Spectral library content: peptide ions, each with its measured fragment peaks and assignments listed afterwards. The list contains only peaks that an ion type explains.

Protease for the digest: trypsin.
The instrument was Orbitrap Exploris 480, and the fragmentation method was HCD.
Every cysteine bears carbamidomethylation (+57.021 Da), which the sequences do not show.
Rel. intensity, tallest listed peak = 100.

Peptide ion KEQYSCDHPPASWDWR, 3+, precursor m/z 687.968
101.107; 4 [a1] | 102.055; 3 [immonium E] | 110.072; 17 [immonium H] | 136.076; 5 [immonium Y] | 159.092; 3 [immonium W] | 175.119; 6 [y1] | 195.113; 4 [internal PP] | 240.098; 4 [internal EQ-H2O] |
240.134; 13 [b2-H2O] | 241.118; 3 [b2-NH3] | 258.108; 3 [internal EQ] | 258.145; 5 [b2] | 344.171; 2 [y2-NH3] | 361.199; 100 [y2] | 386.202; 3 [b3] | 459.216; 8 [y7++] |
507.744; 60 [y8++] | 516.198; 2 [b8-NH3++] | 524.711; 14 [b8++] | 573.234; 3 [b9++] | 576.271; 4 [y9++] | 654.290; 23 [internal PPASWD] | 657.284; 3 [b11++] | 681.968; 5 [parent-H2O+++] |
682.295; 17 [parent-NH3+++] | 749.337; 4 [y5] | 757.321; 8 [y12++] | 820.374; 5 [y6] | 838.850; 10 [y13++] | 839.352; 11 [y13++ isotope] | 842.353; 3 [b14-H2O++] | 842.842; 6 [b14-NH3++] |
851.353; 36 [b14++] | 893.879; 4 [y14-H2O++] | 894.365; 14 [y14-NH3++] | 902.883; 17 [y14++] | 911.358; 12 [b7] | 917.427; 31 [y7] | 958.397; 5 [y15-H2O++] | 958.898; 7 [y15-H2O++ isotope] |
967.400; 21 [y15++] | 1014.481; 37 [y8] | 1020.417; 8 [a8] | 1030.411; 4 [b8-H2O] | 1031.396; 5 [b8-NH3] | 1048.416; 35 [b8]
Confidence: 0.99

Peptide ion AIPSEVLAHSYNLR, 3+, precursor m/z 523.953
102.055; 6 [immonium E] | 110.071; 15 [immonium H] | 136.076; 3 [immonium Y] | 157.098; 8 [internal PS-CO] | 157.134; 65 [a2] | 175.120; 6 [y1] | 185.093; 9 [internal PS] | 185.129; 16 [b2] |
296.124; 6 [internal PSE-H2O] | 314.135; 12 [internal PSE] | 316.151; 6 [internal SEV] | 395.203; 9 [y6++] | 413.203; 12 [internal PSEV] | 430.722; 5 [y7++] | 462.578; 100 [y12+++] | 487.265; 7 [y8++] |
526.287; 5 [internal PSEVL] | 536.799; 10 [y9++] | 565.310; 8 [y4] | 592.316; 5 [y10-H2O++] | 597.325; 8 [b6] | 601.321; 16 [y10++] | 635.833; 8 [y11-H2O++] | 644.837; 55 [y11++] |
652.343; 26 [y5] | 684.356; 5 [y12-H2O++] | 693.364; 58 [y12++] | 789.401; 25 [y6] | 860.439; 25 [y7] | 973.523; 19 [y8] | 1072.594; 4 [y9]
Confidence: 0.99

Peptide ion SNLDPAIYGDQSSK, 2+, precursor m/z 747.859
129.103; 7 [y1-H2O] | 136.076; 2 [immonium Y] | 141.103; 2 [internal PA-CO] | 147.113; 3 [y1] | 169.097; 7 [internal PA] | 174.088; 4 [a2] | 185.056; 6 [b2-NH3] | 202.082; 70 [b2] |
228.134; 3 [internal NL] | 229.118; 2 [internal LD] | 234.145; 2 [y2] | 282.181; 4 [internal PAI] | 284.123; 4 [internal DPA] | 287.172; 2 [a3] | 298.141; 5 [b3-NH3] | 315.167; 14 [b3] |
321.175; 2 [y3] | 343.161; 2 [internal NLD] | 397.208; 2 [internal LDPA] | 412.183; 2 [b4-H2O] | 413.168; 9 [b4-NH3] | 430.193; 18 [b4] | 432.210; 2 [y4-NH3] | 449.238; 6 [y4] |
533.265; 26 [y10++] | 564.260; 3 [y5] | 581.262; 2 [b6-NH3] | 598.284; 5 [b6] | 617.295; 2 [internal PAIYGD] | 621.283; 16 [y6] | 711.370; 6 [b7] | 784.349; 37 [y7] |
897.431; 16 [y8] | 968.473; 9 [y9] | 1065.522; 100 [y10] | 1180.551; 26 [y11] | 1293.629; 6 [y12]
Confidence: 0.99

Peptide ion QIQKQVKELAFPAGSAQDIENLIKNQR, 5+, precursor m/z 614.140
101.071; 19 [a1] | 102.055; 17 [immonium E] | 120.081; 100 [immonium F] | 175.119; 14 [y1] | 214.155; 11 [a2] | 226.120; 9 [internal PAG] | 242.151; 10 [b2] | 244.093; 18 [internal QD] |
357.177; 23 [internal QDI] | 545.317; 17 [y4] | 564.337; 14 [y9++] | 574.844; 10 [b10-H2O++] | 583.850; 13 [b10++] | 585.313; 26 [y16+++] | 621.845; 33 [y10++] | 648.380; 37 [b11-H2O++] |
657.384; 54 [b11++] | 677.361; 27 [y11-NH3++] | 685.875; 38 [y11++] | 708.404; 13 [b6-NH3] | 721.397; 23 [y12++] | 764.911; 10 [y13++] | 765.408; 14 [y13++ isotope] | 784.915; 14 [y14-NH3++] |
793.419; 65 [y14++] | 828.939; 23 [y15++] | 841.455; 21 [b23+++] | 1014.569; 10 [y8]
Confidence: 0.99